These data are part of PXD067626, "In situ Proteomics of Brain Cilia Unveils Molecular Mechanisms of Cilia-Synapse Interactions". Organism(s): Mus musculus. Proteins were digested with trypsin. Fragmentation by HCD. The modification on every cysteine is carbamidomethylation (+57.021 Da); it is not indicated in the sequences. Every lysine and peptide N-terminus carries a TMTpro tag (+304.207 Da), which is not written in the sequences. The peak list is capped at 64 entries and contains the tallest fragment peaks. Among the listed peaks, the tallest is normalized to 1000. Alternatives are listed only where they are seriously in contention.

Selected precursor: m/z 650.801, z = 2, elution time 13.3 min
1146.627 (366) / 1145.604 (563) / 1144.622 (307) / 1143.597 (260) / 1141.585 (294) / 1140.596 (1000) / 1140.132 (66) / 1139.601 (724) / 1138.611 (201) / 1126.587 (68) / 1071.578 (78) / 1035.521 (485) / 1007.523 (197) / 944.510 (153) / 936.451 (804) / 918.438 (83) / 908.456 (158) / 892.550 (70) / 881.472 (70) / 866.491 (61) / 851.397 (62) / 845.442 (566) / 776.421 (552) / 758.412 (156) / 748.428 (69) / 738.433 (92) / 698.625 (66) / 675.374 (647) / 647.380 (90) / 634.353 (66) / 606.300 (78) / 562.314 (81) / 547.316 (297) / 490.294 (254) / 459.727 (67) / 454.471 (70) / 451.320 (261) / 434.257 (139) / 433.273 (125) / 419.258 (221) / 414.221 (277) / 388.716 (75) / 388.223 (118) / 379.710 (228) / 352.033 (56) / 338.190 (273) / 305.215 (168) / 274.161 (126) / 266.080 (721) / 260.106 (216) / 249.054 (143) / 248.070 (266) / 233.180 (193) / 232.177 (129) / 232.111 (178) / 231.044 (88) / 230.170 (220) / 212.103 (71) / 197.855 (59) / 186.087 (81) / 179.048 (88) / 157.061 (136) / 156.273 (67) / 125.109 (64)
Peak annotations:
266.080 y2
419.258 b1
490.294 b2
547.316 b3
675.374 b4
776.421 b5
936.451 b6
1035.521 b7
248.070 y2-H2O
758.412 b5-H2O
918.438 b6-H2O
647.380 a4
748.428 a5
908.456 a6
1007.523 a7
305.215 tag ion
ID: NAGQTCVCS
Reliability: high
Calculated monoisotopic mass: 1299.5872 Da
Intensity explained: 37%
Backbone bonds with an ion: 7 of 8
From protein: Succinate-semialdehyde dehydrogenase, mitochondrial (Aldh5a1, Q8BWF0)
Protein's organism: Mus musculus
Order not shown by the fragments: C8-S9